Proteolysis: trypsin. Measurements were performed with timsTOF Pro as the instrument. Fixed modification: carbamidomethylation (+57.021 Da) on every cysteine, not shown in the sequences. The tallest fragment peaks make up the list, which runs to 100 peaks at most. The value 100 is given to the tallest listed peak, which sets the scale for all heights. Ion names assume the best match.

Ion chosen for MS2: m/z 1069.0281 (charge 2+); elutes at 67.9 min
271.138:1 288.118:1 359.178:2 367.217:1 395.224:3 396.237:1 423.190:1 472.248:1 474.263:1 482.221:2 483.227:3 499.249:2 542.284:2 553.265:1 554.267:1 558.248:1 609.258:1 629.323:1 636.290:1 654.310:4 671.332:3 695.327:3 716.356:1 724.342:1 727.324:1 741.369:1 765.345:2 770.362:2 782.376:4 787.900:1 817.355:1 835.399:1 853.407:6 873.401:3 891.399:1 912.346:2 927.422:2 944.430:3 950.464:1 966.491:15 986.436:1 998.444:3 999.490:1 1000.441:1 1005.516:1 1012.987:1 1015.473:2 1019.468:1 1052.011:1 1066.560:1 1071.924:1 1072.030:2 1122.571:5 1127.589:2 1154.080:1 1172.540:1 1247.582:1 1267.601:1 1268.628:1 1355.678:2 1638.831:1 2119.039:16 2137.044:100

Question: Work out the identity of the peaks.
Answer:
395.224: y(3) +TFK
695.327: y(6) +NAD
782.376: y(7) +S
853.407: y(8) +A
966.491: y(9) +L
1122.571: y(11) +GV
271.138: b(3) +QAA
499.249: b(5) +ID
671.332: b(7) +AT
873.401: b(9) +SD
944.430: b(10) +A
1015.473: b(11) +A
1355.678: b(15)
765.345: y(7)-NH3
835.399: y(8)-H2O
482.221: b(5)-NH3
553.265: b(6)-NH3
654.310: b(7)-NH3
927.422: b(10)-NH3
998.444: b(11)-NH3
1267.601: b(14)-NH3
2137.044: precursor
288.118: int DAT

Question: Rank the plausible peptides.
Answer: QAAIDATSDAAGVLASNADTFK
How sure: 99%
Also possible: nothing close

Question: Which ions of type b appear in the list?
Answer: b3, b5, b7, b9, b10, b11 and b15.

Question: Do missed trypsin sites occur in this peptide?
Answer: None.